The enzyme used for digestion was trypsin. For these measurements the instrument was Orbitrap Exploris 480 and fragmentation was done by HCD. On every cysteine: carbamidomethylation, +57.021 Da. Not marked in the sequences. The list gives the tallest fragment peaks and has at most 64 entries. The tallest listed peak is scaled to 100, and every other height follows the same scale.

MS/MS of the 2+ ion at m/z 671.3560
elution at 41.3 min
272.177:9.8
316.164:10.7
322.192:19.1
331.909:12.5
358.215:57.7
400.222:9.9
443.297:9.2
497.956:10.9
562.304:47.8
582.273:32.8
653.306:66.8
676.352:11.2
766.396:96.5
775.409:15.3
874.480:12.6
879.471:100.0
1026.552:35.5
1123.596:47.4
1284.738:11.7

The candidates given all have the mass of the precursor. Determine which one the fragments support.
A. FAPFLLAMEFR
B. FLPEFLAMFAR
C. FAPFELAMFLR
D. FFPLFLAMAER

Pick A, FAPFLLAMEFR. Series b and y, matched ions: 9 for A, 1 for B, 5 for C and 0 for D.

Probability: 99%
Peak assignments: {"322.192": "y2", "582.273": "y4", "653.306": "y5", "766.396": "y6", "879.471": "y7", "1026.552": "y8", "1123.596": "y9", "562.304": "y9++", "316.164": "b3", "358.215": "int. PFL"}